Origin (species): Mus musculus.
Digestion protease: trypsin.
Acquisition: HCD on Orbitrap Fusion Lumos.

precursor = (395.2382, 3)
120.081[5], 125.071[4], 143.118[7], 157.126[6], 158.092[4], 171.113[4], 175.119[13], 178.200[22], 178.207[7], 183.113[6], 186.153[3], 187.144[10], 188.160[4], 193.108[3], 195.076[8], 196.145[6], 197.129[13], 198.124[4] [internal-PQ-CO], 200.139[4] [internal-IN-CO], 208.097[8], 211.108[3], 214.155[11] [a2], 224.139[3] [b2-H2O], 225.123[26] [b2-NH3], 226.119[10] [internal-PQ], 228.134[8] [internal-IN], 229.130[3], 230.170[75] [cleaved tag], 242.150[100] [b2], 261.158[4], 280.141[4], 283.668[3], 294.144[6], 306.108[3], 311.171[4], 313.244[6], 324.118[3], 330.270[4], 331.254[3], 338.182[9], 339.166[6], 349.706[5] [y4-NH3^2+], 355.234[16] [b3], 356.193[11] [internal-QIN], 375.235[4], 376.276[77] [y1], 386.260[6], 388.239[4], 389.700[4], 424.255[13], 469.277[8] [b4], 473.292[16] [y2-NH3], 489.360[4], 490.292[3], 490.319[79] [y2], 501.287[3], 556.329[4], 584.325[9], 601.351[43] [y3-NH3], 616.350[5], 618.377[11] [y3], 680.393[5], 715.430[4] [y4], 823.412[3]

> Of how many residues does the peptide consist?
8 residues.

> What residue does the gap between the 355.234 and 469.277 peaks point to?
The distance between the peaks is 114.043, which fits the residue mass of asparagine (N), 114.043.

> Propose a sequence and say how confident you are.
1. IQINPQNK(+229.16) | near certain